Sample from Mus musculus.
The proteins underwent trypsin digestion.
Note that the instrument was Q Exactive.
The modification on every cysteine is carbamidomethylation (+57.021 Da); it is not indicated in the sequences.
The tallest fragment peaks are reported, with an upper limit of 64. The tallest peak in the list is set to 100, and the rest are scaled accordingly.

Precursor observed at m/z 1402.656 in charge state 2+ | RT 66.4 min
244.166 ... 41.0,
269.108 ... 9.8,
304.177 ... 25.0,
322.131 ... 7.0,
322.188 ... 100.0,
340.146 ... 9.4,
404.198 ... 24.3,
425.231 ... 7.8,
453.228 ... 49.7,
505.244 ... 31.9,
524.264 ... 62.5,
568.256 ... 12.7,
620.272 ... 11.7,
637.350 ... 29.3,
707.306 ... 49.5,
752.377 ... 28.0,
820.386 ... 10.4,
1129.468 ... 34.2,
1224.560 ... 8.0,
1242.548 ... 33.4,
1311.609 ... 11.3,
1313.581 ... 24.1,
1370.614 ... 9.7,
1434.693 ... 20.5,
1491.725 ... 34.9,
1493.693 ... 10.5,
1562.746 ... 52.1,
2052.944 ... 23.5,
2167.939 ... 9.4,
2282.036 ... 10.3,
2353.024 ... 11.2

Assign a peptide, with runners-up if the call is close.
AIHMALDCCGIAGPLEQFISDTCPK
Posterior probability: 99%
Runners-up: none found

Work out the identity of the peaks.
- 244.166: y2
- 404.198: y3
- 505.244: y4
- 620.272: y5
- 707.306: y6
- 820.386: y7
- 1224.560: y10
- 1434.693: y12
- 1491.725: y13
- 1562.746: y14
- 2052.944: y18
- 2167.939: y19
- 322.188: b3
- 453.228: b4
- 524.264: b5
- 637.350: b6
- 752.377: b7
- 1129.468: b10
- 1242.548: b11
- 1313.581: b12
- 1370.614: b13
- 304.177: b3-H2O
- 2282.036: b21-H2O
- 425.231: a4
- 269.108: int HM
- 340.146: int HMA

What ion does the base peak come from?
That's b3 at m/z 322.188, in other words the first 3 residues (AIH), charge 1+.